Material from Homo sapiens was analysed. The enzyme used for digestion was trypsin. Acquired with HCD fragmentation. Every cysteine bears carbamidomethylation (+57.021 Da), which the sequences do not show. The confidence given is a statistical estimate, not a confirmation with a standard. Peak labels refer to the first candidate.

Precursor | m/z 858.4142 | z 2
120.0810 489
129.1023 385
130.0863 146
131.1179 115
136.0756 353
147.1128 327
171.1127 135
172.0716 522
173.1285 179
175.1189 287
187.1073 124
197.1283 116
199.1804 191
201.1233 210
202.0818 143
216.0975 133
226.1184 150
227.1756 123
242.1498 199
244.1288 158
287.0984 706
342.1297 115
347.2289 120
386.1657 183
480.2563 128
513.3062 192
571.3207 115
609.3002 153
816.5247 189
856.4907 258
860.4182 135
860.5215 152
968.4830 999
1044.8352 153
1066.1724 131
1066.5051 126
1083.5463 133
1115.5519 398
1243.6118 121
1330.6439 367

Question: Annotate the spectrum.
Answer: 175.1189: y1, 480.2563: y4, 609.3002: y5, 968.4830: y8, 1115.5519: y9, 1243.6118: y10, 1330.6439: y11, 172.0716: b2, 287.0984: b3, 386.1657: b4, 187.1073: internal VS, 216.0975: internal SQ, 120.0810: F immonium, 136.0756: Y immonium

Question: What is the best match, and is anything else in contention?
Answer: NGDVSQFPYVEFTGR (prob. 0.90)

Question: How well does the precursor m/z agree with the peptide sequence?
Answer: The calculated m/z equals 858.4048; accordingly, the error equals +10.9 ppm.

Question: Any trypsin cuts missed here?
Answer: Zero.